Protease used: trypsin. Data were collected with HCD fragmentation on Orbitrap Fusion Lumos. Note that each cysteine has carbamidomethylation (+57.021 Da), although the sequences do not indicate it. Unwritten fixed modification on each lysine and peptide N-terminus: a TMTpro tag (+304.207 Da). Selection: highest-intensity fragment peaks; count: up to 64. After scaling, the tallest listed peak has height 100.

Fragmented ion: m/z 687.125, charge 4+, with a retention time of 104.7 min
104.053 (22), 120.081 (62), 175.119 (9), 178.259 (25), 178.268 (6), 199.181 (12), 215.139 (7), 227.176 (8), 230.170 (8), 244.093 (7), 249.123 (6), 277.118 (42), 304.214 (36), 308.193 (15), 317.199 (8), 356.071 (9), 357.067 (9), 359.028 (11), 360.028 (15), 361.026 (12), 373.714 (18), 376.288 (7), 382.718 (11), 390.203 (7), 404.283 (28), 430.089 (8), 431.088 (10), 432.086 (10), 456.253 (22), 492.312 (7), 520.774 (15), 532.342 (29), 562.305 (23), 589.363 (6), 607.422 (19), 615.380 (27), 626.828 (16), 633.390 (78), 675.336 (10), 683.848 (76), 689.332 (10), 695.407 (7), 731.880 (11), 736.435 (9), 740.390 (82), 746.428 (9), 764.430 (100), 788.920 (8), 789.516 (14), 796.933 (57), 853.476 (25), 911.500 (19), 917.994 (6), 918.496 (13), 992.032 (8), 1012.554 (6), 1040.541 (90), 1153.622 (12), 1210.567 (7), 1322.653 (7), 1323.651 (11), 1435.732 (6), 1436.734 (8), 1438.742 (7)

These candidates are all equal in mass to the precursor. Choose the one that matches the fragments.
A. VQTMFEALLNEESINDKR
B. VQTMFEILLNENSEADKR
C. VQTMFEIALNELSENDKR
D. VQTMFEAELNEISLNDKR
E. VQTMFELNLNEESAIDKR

Chosen: B (VQTMFEILLNENSEADKR).

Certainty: very high
Peak identities:
b4: 764.43
b6: 1040.54
y10^2: 740.39
b3: 633.39
y9^2: 683.85
F immonium: 120.08
y11^2: 796.93
int. FE: 277.12
y2^2: 304.21
b2: 532.34
b1: 404.28
b3-H2O: 615.38
y12^2: 853.48
y7^2: 562.31
M immonium: 104.05
b5: 911.50
y2: 607.42
y8^2: 626.83
y13^2 13C: 918.50
b7: 1153.62
int. IL-CO: 199.18
y10-NH3^2: 731.88
y9-NH3^2: 675.34
a4: 736.44
y1: 175.12
int. IL: 227.18
int. NE: 244.09
int. FEI: 390.20
a1: 376.29
int. FE-CO: 249.12
y13^2: 917.99
a6: 1012.55